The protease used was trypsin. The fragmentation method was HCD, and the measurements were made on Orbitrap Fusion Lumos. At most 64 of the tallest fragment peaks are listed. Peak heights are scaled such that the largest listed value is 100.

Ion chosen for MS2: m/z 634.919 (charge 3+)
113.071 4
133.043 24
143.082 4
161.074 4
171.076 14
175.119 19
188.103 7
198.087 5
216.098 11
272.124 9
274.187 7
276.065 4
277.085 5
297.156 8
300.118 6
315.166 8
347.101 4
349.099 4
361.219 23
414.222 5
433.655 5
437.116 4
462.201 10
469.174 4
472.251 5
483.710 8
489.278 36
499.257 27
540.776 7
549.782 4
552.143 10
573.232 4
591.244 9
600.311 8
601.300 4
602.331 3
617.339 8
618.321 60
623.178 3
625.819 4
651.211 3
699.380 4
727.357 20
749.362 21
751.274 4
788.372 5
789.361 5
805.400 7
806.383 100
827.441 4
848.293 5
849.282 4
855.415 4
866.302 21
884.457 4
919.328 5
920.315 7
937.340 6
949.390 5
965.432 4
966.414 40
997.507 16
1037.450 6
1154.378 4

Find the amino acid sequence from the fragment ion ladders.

The precursor, m/z 634.919 with charge state 3+, has neutral mass 1901.735 Da.

y series, read from the C-terminus, starting from water plus a proton (19.018):
y1 175.119: +156.101 = R
y2 274.187: +99.068 = V
y3 361.219: +87.032 = S
y4 489.278: +128.059 = Q
y5 618.321: +129.043 = tentatively E
y6 749.362: +131.041 = M
y7 806.383: +57.021 = G
y8 966.414: +160.031 = C(+57.02)
y9 1037.450: +71.036 = A
MH+ - last y ion: 865.29 = residues not identified by this step

The b-ion series, read from the N-terminus, with a start of 1.007 (one proton):
b2 216.098: +215.091 = perhaps N + T, or Q + S (order unknown)
b3 315.166: +99.068 = V
b4 462.201: +147.035 = M(+15.99)
b5 591.244: +129.043 = E
b6 751.274: +160.030 = C(+57.02)
b7 866.302: +115.028 = D
b8 937.340: +71.038 = A

Combined: [215.091 Da]VM[Oxidation]EC[Carbamidomethyl]DAC[Carbamidomethyl]GM[129.043 Da]QSVR. These steps give only the mass of each gap.

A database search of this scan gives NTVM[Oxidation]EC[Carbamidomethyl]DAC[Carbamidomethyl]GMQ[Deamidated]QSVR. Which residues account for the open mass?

- NT: calculated 215.091, observed 215.091
- Q[Deamidated]: calculated 129.043, observed 129.043
Whole peptide: calculated 1901.738 Da, measured 1901.735.

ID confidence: high
Peak annotations: 133.04 [imm(C(cam))], 175.12 [y_1], 188.10 [a_2], 198.09 [b_2-H2O], 216.10 [b_2], 274.19 [y_2], 276.07 [internal-C[Carbamidomethyl]D], 277.09 [internal-M[Oxidation]E], 297.16 [b_3-H2O], 315.17 [b_3], 347.10 [internal-C[Carbamidomethyl]DA], 349.10 [internal-C[Carbamidomethyl]GM], 361.22 [y_3], 437.12 [internal-M[Oxidation]EC[Carbamidomethyl]], 462.20 [b_4], 472.25 [y_4-NH3], 483.71 [y_8(2+)], 489.28 [y_4], 552.14 [internal-M[Oxidation]EC[Carbamidomethyl]D], 573.23 [b_5-H2O], 591.24 [b_5], 600.31 [y_5-H2O], 601.30 [y_5-NH3], 618.32 [y_5], 749.36 [y_6], 751.27 [b_6], 788.37 [y_7-H2O], 789.36 [y_7-NH3], 806.38 [y_7], 848.29 [b_7-H2O], 849.28 [b_7-NH3], 866.30 [b_7], 919.33 [b_8-H2O], 920.32 [b_8-NH3], 937.34 [b_8], 949.39 [y_8-NH3], 966.41 [y_8], 1037.45 [y_9]